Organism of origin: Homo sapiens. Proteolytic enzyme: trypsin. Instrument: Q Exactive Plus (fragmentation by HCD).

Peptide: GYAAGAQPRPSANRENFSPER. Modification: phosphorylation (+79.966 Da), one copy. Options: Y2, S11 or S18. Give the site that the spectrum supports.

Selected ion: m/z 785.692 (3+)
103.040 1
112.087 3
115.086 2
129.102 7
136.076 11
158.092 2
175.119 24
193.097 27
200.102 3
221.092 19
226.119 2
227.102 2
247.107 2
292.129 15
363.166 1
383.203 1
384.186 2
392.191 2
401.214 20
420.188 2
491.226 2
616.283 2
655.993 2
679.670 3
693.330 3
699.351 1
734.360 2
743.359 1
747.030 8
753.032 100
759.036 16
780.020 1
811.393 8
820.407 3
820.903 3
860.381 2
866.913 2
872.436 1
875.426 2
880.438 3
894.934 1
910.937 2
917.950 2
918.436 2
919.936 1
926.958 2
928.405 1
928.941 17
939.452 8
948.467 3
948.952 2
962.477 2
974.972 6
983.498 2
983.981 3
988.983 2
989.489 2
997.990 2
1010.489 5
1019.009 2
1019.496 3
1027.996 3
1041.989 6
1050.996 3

Modification at S18 explains b14^2+ at 699.351 and b16^2+ at 820.903; modification at S11 does not. Agreement with b2 at 221.092, b3 at 292.129 and b16^2+ at 820.903 is found for S18 but not for Y2. So it is S18: GYAAGAQPRPSANRENFS[+79.9663]PER.

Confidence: 99%
Labelled peaks: 175.12 -> y1 | 401.21 -> y3 | 221.09 -> b2 | 292.13 -> b3 | 363.17 -> b4 | 420.19 -> b5 | 491.23 -> b6 | 872.44 -> b9 | 699.35 -> b14^2+ | 820.90 -> b16^2+ | 158.09 -> y1-NH3 | 383.20 -> y3-H2O | 384.19 -> y3-NH3 | 860.38 -> y7-H3PO4 | 693.33 -> y12-H3PO4^2+ | 1019.01 -> y19-H3PO4^2+ | 928.94 -> b18-H3PO4^2+ | 1041.99 -> b20-H3PO4^2+ | 193.10 -> a2 | 392.19 -> a5 | 753.03 -> parent-H3PO4^3+ | 780.02 -> parent-NH3^3+ | 200.10 -> internal-AQ | 226.12 -> internal-QP | 227.10 -> internal-PE | 112.09 -> imm(R-NH3) | 136.08 -> imm(Y)